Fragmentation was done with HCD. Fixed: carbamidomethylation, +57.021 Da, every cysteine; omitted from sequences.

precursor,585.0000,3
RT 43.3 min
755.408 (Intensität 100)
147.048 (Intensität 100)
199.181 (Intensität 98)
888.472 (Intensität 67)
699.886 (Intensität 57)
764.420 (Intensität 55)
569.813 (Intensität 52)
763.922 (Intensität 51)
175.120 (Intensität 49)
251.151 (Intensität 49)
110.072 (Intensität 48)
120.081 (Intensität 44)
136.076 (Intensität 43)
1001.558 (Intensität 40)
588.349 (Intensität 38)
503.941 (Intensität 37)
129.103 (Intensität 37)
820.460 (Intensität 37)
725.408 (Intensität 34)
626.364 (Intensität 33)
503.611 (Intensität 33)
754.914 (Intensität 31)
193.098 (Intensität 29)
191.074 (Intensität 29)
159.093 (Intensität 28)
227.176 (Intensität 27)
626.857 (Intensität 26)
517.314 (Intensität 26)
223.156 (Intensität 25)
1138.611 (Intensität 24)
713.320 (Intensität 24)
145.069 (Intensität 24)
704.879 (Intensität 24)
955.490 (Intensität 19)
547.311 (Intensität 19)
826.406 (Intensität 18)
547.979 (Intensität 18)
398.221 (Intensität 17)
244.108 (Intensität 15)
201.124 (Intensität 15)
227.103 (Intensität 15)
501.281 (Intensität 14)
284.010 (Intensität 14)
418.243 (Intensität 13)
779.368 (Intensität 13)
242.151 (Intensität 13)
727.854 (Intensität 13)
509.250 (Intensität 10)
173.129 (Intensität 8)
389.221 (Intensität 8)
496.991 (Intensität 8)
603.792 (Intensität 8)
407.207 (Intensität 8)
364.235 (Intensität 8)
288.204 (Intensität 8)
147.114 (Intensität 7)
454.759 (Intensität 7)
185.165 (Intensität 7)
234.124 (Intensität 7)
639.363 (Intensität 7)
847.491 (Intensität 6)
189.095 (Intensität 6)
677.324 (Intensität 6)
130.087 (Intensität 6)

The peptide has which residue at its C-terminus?
R, that is, arginine.

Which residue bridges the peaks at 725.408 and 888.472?
Taking the difference yields 163.064, in agreement with tyrosine (Y), residue mass 163.063.

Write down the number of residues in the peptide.
Length: 14 residues.

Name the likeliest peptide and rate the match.
ILQFLHIYHAVKDR (confidence 90%)

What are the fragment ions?
175.12  y1 +R
418.24  y3 +KD
517.31  y4 +V
588.35  y5 +A
725.41  y6 +H
888.47  y7 +Y
1001.56  y8 +I
501.28  y8++
1138.61  y9 +H
569.81  y9++
699.89  y11++ +FL
763.92  y12++ +Q
820.46  y13++ +L
547.31  y13+++
227.18  b2 +IL
754.91  y12-H2O++
755.41  y12-NH3++
199.18  a2
223.16  internal LH-CO
242.15  internal LQ
251.15  internal LH
364.24  internal LHI
389.22  internal LQF
398.22  internal FLH
110.07  H immonium
120.08  F immonium
136.08  Y immonium
764.42  y12++ iso1